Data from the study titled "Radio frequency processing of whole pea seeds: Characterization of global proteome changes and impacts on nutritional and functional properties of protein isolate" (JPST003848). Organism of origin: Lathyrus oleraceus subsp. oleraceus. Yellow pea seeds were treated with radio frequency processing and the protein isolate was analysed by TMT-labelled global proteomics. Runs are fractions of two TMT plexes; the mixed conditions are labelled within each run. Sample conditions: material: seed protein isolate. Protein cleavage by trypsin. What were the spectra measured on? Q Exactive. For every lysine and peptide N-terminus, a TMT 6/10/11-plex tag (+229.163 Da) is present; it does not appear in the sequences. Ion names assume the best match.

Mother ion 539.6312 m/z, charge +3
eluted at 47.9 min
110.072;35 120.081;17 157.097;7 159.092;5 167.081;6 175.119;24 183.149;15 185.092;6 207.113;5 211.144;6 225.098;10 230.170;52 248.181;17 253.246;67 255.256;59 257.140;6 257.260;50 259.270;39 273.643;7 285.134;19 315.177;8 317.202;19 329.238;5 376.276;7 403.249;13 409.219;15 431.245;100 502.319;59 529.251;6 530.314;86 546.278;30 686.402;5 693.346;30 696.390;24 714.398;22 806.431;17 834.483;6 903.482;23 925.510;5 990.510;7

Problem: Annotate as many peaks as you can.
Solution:
- 175.119: y1
- 409.219: y3
- 546.278: y4
- 273.643: y4^2
- 693.346: y5
- 806.431: y6
- 903.482: y7
- 990.510: y8
- 317.202: b1
- 431.245: b2
- 530.314: b3
- 714.398: b5
- 529.251: y4-NH3
- 696.390: b5-H2O
- 403.249: a2
- 502.319: a3
- 686.402: a5
- 157.097: internal-PS-CO
- 167.081: internal-PS-H2O
- 183.149: internal-PL-CO
- 185.092: internal-PS
- 211.144: internal-PL
- 225.098: internal-HS
- 257.140: internal-FH-CO
- 285.134: internal-FH
- 110.072: H immonium
- 120.081: F immonium
- 230.170: whole tag

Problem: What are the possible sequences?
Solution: SNVPSPLFHSFR (confidence 0.99)

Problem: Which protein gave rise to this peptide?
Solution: SIT4 phosphatase-associated family protein (KIW84_057722, A0A9D4X3W2, Pisum sativum), residues 341 to 352.

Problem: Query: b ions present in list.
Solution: b1, b2, b3 and b5.